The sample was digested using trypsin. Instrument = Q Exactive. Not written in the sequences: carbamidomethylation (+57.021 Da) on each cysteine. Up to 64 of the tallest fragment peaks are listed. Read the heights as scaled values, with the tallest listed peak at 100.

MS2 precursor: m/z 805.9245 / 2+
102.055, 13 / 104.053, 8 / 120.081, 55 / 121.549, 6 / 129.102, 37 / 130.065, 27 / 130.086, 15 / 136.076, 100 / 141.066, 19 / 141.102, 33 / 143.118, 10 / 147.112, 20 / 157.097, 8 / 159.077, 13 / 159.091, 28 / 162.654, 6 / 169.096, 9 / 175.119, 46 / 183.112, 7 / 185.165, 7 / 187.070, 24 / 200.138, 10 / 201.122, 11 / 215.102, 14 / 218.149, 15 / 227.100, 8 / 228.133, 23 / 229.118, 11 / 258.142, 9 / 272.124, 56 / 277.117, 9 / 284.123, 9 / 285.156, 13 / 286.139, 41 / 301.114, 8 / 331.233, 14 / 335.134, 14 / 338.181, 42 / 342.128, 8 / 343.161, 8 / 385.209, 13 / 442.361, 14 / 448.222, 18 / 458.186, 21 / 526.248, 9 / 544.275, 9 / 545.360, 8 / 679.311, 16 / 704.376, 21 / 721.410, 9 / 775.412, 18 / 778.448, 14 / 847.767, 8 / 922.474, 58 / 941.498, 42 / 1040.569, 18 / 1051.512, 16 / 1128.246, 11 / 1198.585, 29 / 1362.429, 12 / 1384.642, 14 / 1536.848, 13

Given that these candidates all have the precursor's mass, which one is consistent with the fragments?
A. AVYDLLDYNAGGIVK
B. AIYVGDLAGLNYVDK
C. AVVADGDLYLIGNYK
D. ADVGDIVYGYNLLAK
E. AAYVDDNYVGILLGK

ADVGDIVYGYNLLAK, labeled D.

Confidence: 99%
Ions assigned: y1 147.112; y2 218.149; y3 331.233; y7 778.448; y8 941.498; y9 1040.569; b2 187.070; b3 286.139; b4 343.161; b5 458.186; y1-H2O 129.102; y1-NH3 130.086; y2-H2O 200.138; y2-NH3 201.122; y13-NH3^2 704.376; a2 159.077; a3 258.142; internal DVG 272.124; internal GYN 335.134; internal VGDI 385.209; imm(Y) 136.076